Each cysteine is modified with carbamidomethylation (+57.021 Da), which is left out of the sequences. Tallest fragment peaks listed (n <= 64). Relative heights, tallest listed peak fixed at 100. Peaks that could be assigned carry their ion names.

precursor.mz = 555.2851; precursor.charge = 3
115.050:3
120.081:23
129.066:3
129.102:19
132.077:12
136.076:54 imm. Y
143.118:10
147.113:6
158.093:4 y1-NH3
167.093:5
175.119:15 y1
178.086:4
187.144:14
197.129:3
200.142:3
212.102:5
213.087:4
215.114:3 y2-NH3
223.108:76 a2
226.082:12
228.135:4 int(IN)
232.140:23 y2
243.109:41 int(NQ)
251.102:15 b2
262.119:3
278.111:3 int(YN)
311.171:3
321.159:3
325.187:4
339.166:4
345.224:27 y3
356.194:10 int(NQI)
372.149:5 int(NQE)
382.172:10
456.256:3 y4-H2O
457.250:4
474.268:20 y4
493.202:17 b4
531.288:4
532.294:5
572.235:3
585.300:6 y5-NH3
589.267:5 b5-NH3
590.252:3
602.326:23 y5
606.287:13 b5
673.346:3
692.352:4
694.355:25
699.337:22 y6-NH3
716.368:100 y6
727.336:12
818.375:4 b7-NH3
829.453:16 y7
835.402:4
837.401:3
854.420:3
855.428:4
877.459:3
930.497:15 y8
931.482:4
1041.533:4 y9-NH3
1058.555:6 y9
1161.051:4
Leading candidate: SYNQIQTINQELGR - very high
Mass error: +0.6 ppm
Backbone bonds with an ion: 11 of 13
Precursor neutral mass: 1662.833 Da
Peptide ends: one end was not made by the enzyme

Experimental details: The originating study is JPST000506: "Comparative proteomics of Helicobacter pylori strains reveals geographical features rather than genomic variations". Sample details: organism: Helicobacter pylori. Protease used: trypsin.